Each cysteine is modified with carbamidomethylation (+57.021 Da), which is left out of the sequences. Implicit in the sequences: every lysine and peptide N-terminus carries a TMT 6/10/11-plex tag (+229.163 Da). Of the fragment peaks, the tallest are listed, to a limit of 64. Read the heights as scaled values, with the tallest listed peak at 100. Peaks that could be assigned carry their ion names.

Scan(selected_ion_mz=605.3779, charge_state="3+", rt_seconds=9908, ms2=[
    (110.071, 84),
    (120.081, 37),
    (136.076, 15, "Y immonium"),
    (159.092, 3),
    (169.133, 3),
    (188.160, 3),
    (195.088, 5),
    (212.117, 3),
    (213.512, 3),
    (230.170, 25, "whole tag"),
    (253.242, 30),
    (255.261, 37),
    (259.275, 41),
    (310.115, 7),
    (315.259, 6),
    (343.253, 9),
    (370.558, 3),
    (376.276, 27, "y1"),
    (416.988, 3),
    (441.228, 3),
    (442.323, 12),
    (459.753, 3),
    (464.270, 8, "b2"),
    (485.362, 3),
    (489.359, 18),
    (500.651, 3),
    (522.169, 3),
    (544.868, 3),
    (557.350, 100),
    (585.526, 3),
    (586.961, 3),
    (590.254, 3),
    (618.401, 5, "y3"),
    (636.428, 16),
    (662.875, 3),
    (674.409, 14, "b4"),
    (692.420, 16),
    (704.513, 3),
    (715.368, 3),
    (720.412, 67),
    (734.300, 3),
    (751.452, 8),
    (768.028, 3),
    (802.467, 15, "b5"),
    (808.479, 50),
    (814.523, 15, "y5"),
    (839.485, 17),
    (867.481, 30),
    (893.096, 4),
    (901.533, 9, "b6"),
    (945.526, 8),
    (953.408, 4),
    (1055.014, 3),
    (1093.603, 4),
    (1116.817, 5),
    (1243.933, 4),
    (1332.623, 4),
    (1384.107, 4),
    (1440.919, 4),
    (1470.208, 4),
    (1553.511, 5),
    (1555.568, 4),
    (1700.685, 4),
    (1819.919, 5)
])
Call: YAPLQVVPVIEK (likely); YAPLQVVPVEIK (long shot)

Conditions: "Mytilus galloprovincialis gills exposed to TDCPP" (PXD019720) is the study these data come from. Biological source: Mytilus galloprovincialis. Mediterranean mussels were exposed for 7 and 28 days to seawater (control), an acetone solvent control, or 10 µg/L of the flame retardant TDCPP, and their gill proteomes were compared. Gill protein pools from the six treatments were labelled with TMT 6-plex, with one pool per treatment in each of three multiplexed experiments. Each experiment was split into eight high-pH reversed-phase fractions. Recorded for this sample: run type: fraction series; material: gills; mixed conditions: control, solvent control (acetone) and TDCPP 10 µg/L at 7 and 28 days; extract: high pH reversed-phase peptide fraction; fraction: fraction 6. Proteolytic enzyme: trypsin. Spectra were acquired on LTQ Orbitrap Elite.